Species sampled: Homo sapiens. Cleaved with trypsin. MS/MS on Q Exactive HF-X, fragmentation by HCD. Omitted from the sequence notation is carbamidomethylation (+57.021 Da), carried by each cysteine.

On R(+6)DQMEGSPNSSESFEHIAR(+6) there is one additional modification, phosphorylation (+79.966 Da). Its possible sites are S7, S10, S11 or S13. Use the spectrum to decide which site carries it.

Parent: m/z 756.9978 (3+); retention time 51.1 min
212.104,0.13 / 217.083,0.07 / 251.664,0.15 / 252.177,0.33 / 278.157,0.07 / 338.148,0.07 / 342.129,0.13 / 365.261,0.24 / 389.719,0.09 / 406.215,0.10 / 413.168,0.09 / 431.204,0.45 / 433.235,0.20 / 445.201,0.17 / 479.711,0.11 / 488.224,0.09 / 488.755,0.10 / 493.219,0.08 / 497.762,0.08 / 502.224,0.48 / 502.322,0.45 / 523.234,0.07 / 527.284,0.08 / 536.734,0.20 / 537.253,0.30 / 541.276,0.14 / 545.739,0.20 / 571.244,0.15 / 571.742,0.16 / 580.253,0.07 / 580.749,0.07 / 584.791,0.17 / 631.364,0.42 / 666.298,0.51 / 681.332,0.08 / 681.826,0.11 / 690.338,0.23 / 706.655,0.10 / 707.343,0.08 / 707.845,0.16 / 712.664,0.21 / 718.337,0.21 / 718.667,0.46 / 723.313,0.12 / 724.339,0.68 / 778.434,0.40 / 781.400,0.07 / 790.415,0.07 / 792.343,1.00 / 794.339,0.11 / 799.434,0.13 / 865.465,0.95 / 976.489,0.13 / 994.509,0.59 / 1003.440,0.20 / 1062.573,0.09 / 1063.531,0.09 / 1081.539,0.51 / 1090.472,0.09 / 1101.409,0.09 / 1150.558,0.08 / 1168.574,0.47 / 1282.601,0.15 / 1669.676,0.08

What is seen for y10 2+ at 584.791, y12 2+ at 690.338 and y10 at 1168.574 fits S7 and does not fit S10. y12 2+ at 690.338, y9 at 1081.539 and y10 at 1168.574 can be matched with the modification on S7, but not with it on S11. S7, not S13, is consistent with y7 at 865.465, y8 at 994.509 and y9 at 1081.539. S7 is the site: R(+6)DQMEGS(ph)PNSSESFEHIAR(+6).

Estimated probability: 0.99
Peak labels:
- 792.343: b7-H3PO4
- 865.465: y7
- 724.339: parent-H3PO4 3+
- 994.509: y8
- 666.298: b5
- 1081.539: y9
- 502.224: b9-H3PO4 2+
- 1168.574: y10
- 502.322: y4
- 631.364: y5
- 778.434: y6
- 252.177: y2
- 537.253: b4
- 365.261: y3
- 690.338: y12 2+
- 433.235: y7 2+
- 545.739: b10-H3PO4 2+
- 1003.440: b9-H3PO4
- 584.791: y10 2+
- 445.201: b8-H3PO4 2+
- 251.664: y4 2+
- 541.276: y9 2+
- 976.489: y8-H2O
- 212.104: internal-PN
- 723.313: b6
- 681.826: y12-NH3 2+
- 406.215: b3
- 488.755: y8-H2O 2+
- 1063.531: y9-H2O
- 1101.409: b9
- 389.719: y6 2+
- 1090.472: b10-H3PO4
- 497.762: y8 2+
- 1150.558: y10-H2O
- 1669.676: b15-H3PO4
- 681.332: y12-H2O 2+
- 278.157: b2
- 217.083: internal-SE